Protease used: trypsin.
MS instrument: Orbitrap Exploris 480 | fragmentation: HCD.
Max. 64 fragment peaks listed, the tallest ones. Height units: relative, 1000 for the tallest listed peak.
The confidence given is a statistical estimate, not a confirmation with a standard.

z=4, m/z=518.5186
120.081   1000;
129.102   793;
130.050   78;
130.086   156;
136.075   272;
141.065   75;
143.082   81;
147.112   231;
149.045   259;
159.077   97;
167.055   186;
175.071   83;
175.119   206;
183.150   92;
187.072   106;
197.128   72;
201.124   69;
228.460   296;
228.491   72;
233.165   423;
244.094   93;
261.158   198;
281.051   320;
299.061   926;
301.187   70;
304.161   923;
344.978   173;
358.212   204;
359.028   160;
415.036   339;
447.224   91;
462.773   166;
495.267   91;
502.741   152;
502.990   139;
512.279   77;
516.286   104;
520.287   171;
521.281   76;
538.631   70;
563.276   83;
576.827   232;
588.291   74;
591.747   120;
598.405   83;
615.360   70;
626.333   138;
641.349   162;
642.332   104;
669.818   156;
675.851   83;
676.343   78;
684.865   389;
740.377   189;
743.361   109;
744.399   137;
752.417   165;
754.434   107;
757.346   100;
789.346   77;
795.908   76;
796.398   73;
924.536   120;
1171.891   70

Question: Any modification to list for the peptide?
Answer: None to report.

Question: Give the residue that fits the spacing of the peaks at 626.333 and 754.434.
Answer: Gap of 128.101 observed, consistent with residue mass 128.095 for lysine (K).

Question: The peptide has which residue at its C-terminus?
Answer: Lysine, symbol K.

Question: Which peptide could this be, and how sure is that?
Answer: FLADQQSEIDGLKGRHEK 99%

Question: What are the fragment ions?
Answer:
120.081 → imm(F)
129.102 → y1-H2O
130.086 → y1-NH3
147.112 → y1
233.165 → a2
261.158 → b2
447.224 → b4
462.773 → y8(2+)
520.287 → y9(2+)
576.827 → y10(2+)
626.333 → y5
641.349 → y11(2+)
642.332 → b17(3+)
675.851 → y12-H2O(2+)
676.343 → y12-NH3(2+)
684.865 → y12(2+)
740.377 → y13-NH3(2+)
743.361 → b14-NH3(2+)
754.434 → y6
924.536 → y8
Another precursor seems to contribute: RILSKPIEVQVGGR, charge 3, m/z 517.98; its peaks: y1 175.119, y5 516.286, b5 598.405, y6 615.360, y7 744.399